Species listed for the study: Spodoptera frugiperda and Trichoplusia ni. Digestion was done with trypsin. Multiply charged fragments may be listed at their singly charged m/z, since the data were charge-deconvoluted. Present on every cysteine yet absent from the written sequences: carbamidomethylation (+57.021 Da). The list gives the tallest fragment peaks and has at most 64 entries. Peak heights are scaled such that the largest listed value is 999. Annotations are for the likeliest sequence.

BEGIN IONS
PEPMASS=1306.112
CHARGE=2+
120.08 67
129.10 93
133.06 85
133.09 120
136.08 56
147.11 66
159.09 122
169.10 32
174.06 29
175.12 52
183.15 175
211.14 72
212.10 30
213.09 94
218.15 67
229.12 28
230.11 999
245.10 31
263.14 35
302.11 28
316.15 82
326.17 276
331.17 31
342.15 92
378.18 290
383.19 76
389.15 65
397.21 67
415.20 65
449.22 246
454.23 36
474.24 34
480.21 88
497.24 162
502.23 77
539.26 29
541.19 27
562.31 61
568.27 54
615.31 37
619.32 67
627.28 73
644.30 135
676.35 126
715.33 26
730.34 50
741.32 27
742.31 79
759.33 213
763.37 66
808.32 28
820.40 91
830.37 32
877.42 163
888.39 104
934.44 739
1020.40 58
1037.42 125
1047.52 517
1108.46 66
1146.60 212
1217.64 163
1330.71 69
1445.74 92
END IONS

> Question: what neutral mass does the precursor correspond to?
2610.209 Da = 2 × (m/z − 1.00728).

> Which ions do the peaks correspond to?
ion	m/z
y1	147.11
y2	218.15
y3	378.18
y4	449.22
y5	562.31
y6	619.32
y7	676.35
y8	763.37
y9	820.40
y10	877.42
y11	934.44
y12	1047.52
y13	1146.60
y14	1217.64
y15	1330.71
y16	1445.74
b1	174.06
b2	245.10
b3	342.15
b6	627.28
b7	741.32
b8	888.39
y1-H2O	129.10
internal AP	169.10
internal PI-CO	183.15
internal PI	211.14
internal ID	229.12
internal PID	326.17
internal PIDG	383.19
internal APID	397.21
internal PIDGN	497.24
internal FDYD	541.19
internal PIDGNF	644.30
imm. F	120.08
imm. Y	136.08

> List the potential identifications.
(+42.01)-MAPIDGNFDYDLAVIGGGSGGLACAK - almost certain

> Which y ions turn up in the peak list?
y1, y2, y3, y4, y5, y6, y7, y8, y9, y10, y11, y12, y13, y14, y15 and y16.

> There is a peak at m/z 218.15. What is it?
m/z 218.15 corresponds to y2, i.e. the last 2 residues (AK), charge 1+.

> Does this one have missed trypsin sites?
No missed sites.

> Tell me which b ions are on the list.
b1, b2, b3, b6, b7 and b8.